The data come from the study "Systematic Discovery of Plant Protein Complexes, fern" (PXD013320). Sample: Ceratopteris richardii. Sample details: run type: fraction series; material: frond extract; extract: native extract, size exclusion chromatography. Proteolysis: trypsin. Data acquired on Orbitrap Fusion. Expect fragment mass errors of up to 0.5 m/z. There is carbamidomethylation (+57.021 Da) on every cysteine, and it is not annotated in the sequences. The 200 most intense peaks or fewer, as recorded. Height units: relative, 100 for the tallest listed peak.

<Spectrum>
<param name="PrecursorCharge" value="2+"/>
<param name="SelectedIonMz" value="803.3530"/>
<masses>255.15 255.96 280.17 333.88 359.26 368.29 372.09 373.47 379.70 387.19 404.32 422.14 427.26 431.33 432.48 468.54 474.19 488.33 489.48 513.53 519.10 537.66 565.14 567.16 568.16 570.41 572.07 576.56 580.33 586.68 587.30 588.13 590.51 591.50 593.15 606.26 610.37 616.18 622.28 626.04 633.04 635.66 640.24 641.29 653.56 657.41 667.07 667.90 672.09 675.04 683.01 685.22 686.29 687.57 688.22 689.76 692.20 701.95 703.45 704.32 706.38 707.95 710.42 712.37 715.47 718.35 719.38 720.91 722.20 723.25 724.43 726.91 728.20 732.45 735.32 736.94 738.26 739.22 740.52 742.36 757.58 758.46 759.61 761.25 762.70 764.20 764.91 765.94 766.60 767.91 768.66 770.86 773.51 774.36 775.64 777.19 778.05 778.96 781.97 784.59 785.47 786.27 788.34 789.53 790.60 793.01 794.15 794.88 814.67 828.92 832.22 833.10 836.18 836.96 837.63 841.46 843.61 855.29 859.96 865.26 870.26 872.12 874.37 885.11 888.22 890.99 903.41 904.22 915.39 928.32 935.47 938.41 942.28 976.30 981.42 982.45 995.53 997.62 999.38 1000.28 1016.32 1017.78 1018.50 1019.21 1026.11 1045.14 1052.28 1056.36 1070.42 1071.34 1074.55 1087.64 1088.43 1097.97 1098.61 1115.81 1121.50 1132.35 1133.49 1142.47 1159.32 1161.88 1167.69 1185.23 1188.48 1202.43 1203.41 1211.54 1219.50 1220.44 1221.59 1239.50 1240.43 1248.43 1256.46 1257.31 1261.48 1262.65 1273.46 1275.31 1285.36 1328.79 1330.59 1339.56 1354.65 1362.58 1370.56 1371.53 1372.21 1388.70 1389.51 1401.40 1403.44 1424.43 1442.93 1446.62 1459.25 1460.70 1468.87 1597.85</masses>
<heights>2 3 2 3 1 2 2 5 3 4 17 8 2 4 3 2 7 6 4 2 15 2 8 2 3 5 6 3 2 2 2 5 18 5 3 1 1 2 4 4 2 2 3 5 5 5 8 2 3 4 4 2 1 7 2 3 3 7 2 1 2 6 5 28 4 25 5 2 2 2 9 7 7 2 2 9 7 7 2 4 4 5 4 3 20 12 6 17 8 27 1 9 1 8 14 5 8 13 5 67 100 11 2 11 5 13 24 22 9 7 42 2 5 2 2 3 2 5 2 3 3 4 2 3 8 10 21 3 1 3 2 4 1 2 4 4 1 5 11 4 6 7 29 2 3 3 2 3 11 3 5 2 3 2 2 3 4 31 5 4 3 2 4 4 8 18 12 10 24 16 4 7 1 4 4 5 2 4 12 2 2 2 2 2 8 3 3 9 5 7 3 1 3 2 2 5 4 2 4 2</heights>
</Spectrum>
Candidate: GTDLSNDANQADADAK (very high)
PTMs: none | Elemental formula: C62H100N20O30 | Calculated monoisotopic mass: 1604.6914 Da | Error: +0.0 ppm | Cleavages seen: 11 of 15 | Observed mass: 1604.691 Da | Residues the ladder does not order: G1-T2, D3-L4, D14-K16
Fragment matches:
m/z 404.32: y4
m/z 519.10: y5 +D
m/z 718.35: y7 +QA
m/z 832.22: y8 +N
m/z 903.41: y9 +A
m/z 1018.50: y10 +D
m/z 1132.35: y11 +N
m/z 1219.50: y12 +S
m/z 724.43: y14^2 +DL
m/z 474.19: b5
m/z 588.13: b6 +N
m/z 774.36: b8 +DA
m/z 888.22: b9 +N
m/z 1016.32: b10 +Q
m/z 1202.43: b12 +AD
m/z 1273.46: b13 +A
m/z 765.94: y15-H2O^2
m/z 685.22: b7-H2O
m/z 870.26: b9-H2O
m/z 999.38: b10-NH3
m/z 1070.42: b11-NH3
m/z 1256.46: b13-NH3
m/z 1370.56: b14-H2O
m/z 1371.53: b14-NH3
m/z 794.15: p-H2O^2
m/z 719.38: y7 isotope
m/z 833.10: y8 isotope
m/z 904.22: y9 isotope
m/z 1000.28: b10-NH3 isotope
m/z 1071.34: b11-NH3 isotope
m/z 1133.49: y11 isotope
m/z 1203.41: b12 isotope
m/z 1220.44: y12 isotope